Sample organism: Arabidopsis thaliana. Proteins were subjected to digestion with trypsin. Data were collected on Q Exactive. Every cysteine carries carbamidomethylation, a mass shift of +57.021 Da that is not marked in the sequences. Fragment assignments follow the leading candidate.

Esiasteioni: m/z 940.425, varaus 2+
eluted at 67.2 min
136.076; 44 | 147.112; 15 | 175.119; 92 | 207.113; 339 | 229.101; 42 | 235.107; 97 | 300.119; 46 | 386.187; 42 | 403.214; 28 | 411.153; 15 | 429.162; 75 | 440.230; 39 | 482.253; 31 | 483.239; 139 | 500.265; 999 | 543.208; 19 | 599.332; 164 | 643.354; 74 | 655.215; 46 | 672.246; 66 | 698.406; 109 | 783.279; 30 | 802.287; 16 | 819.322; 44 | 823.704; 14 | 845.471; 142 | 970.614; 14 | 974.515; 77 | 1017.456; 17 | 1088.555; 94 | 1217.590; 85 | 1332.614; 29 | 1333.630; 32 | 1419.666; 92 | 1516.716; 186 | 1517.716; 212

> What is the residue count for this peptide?
Its length is 16 residues.

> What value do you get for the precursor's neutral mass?
1878.835 Da = 2 × (m/z − 1.00728).

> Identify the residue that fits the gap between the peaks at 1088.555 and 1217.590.
Subtraction gives 129.035, which matches the residue mass of glutamate (E) (129.043).

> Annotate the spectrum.
175.119 y(1)+ +R, 403.214 y(3)+ +PM, 500.265 y(4)+ +P, 599.332 y(5)+ +V, 698.406 y(6)+ +V, 845.471 y(7)+ +F, 974.515 y(8)+ +E, 1088.555 y(9)+ +N, 1217.590 y(10)+ +E, 1332.614 y(11)+ +D, 1419.666 y(12)+ +S, 1516.716 y(13)+ +P, 235.107 b(2)+ +SF, 386.187 y(3)-NH3+, 482.253 y(4)-H2O+, 483.239 y(4)-NH3+, 207.113 a(2)+, 229.101 internal-PM, 300.119 internal-PSD, 429.162 internal-EPSD, 543.208 internal-PSDEN, 672.246 internal-PSDENE, 1517.716 y(13)+ 13C

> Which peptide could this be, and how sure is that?
SFEPSDENEFVVPPMR
Confidence: 90%

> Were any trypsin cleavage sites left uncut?
There are none.